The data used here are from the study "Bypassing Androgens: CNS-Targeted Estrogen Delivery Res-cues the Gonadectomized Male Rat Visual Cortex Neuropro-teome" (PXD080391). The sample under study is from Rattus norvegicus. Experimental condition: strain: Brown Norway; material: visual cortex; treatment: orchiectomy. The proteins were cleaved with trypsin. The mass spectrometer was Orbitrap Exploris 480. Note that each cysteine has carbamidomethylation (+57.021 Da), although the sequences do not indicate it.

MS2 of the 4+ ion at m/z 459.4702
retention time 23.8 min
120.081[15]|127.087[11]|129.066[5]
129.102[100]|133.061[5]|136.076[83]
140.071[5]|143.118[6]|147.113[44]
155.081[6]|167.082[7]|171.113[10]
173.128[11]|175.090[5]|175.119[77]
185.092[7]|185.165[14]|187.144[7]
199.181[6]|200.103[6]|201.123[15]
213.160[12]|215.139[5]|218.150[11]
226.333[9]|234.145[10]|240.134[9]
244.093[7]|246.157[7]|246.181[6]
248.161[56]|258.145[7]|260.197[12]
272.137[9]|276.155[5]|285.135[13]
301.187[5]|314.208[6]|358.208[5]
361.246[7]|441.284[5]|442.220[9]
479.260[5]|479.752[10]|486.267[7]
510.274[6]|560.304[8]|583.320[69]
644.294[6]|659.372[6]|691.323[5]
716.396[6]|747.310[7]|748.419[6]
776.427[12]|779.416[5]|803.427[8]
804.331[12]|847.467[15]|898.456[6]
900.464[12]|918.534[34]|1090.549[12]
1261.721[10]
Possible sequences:
1. AMENGEIDQASEEKKR: 90%
PTMs: none
Formula: C73H123N23O30S
Precursor error: -0.5 ppm
Share of listed intensity explained: 15%
Bonds covered: 4 of 15
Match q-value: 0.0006
Protein's organism: Rattus norvegicus
Order taken from the database: A1-I7, D8-Q9, S11-K15
Explained peaks: y1 = 175.119; y6 = 776.427; y7 = 847.467; y9 = 1090.549; y8-H2O++ = 479.260; y8-NH3++ = 479.752; a2 = 175.090